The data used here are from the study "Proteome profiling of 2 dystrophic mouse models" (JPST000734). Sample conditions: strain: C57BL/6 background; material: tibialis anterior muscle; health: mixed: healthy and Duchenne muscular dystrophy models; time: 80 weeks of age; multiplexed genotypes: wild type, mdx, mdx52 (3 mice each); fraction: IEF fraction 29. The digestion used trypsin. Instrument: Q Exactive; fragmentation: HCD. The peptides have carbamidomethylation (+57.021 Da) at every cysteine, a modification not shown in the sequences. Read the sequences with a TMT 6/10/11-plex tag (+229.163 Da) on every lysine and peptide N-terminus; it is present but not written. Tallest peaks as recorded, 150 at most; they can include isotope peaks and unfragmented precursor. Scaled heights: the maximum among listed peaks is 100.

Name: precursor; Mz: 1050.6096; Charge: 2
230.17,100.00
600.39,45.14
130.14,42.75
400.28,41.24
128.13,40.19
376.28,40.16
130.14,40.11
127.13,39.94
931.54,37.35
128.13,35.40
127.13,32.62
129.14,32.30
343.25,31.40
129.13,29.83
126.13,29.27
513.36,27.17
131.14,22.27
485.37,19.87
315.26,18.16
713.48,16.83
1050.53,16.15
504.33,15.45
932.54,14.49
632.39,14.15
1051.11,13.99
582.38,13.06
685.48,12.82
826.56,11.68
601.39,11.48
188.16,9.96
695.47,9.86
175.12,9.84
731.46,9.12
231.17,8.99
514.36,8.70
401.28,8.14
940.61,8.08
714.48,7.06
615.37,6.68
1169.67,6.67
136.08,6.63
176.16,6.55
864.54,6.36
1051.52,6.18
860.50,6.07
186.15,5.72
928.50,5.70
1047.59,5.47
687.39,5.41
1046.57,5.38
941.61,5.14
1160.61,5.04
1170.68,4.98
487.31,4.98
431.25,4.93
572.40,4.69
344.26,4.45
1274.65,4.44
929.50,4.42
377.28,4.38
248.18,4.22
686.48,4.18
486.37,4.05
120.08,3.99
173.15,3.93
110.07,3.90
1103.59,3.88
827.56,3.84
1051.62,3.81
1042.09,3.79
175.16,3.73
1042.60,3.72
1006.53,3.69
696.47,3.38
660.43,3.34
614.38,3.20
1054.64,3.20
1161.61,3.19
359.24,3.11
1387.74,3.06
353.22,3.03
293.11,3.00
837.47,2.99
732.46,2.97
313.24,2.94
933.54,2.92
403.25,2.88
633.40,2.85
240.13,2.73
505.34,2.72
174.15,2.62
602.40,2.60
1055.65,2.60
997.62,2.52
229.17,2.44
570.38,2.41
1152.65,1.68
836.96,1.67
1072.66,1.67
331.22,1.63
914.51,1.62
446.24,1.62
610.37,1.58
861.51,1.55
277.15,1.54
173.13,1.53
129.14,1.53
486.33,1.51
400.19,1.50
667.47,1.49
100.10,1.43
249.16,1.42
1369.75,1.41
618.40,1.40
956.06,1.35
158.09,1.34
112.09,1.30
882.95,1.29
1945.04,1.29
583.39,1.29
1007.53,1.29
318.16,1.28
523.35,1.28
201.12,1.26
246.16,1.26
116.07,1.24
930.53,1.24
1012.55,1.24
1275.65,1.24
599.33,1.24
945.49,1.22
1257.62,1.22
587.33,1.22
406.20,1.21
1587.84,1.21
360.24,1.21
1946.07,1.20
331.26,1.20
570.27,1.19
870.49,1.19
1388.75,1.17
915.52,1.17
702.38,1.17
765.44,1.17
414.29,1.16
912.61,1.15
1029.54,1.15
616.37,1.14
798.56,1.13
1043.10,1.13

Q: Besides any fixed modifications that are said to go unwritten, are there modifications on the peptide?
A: Yes, it has deamidation on N10.

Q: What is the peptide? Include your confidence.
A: LGISILNGGN(deam)AEVQQK, almost certain, 99%

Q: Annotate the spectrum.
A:
* 126.13 = reporter
* 127.13 = reporter
* 127.13 = reporter
* 128.13 = reporter
* 128.13 = reporter
* 129.13 = reporter
* 129.14 = reporter
* 129.14 = reporter
* 130.14 = reporter
* 130.14 = reporter
* 131.14 = reporter
* 173.13 = internal IS-CO
* 201.12 = internal IS
* 230.17 = intact tag
* 231.17 = intact tag isotope
* 315.26 = a1
* 343.25 = b1
* 344.26 = b1 isotope
* 376.28 = y1
* 377.28 = y1 isotope
* 400.28 = b2
* 401.28 = b2 isotope
* 485.37 = a3
* 486.33 = y2-H2O
* 486.37 = a3 isotope
* 487.31 = y2-NH3
* 504.33 = y2
* 505.34 = y2 isotope
* 513.36 = b3
* 514.36 = b3 isotope
* 572.40 = a4
* 582.38 = b4-H2O
* 583.39 = b4-H2O isotope
* 600.39 = b4
* 601.39 = b4 isotope
* 602.40 = b4 2nd isotope
* 614.38 = y3-H2O
* 615.37 = y3-NH3
* 616.37 = y3-NH3 isotope
* 632.39 = y3
* 633.40 = y3 isotope
* 685.48 = a5
* 686.48 = a5 isotope
* 695.47 = b5-H2O
* 696.47 = b5-H2O isotope
* 713.48 = b5
* 714.48 = b5 isotope
* 731.46 = y4
* 732.46 = y4 isotope
* 798.56 = a6
* 826.56 = b6
* 827.56 = b6 isotope
* 860.50 = y5
* 861.51 = y5 isotope
* 870.49 = y15-H2O++
* 912.61 = a7
* 914.51 = y6-NH3
* 915.52 = y6-NH3 isotope
* 931.54 = y6
* 932.54 = y6 isotope
* 933.54 = y6 2nd isotope
* 940.61 = b7
* 941.61 = b7 isotope
* 997.62 = b8
* 1029.54 = y7-NH3
* 1042.09 = prec-NH3++
* 1042.60 = prec-NH3++ isotope
* 1043.10 = prec-NH3++ 2nd isotope
* 1046.57 = y7
* 1054.64 = b9
* 1055.65 = b9 isotope
* 1103.59 = y8
* 1152.65 = b10-NH3
* 1160.61 = y9
* 1161.61 = y9 isotope
* 1169.67 = b10
* 1170.68 = b10 isotope
* 1257.62 = y10-NH3
* 1274.65 = y10
* 1275.65 = y10 isotope
* 1369.75 = b12
* 1387.74 = y11
* 1388.75 = y11 isotope

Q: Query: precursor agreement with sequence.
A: +2.6 ppm, based on a calculated m/z of 1050.6069.

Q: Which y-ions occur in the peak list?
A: y1, y2, y3, y4, y5, y6, y7, y8, y9, y10 and y11.

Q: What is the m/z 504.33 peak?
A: m/z 504.33: y2, the last 2 residues (QK), charge 1+.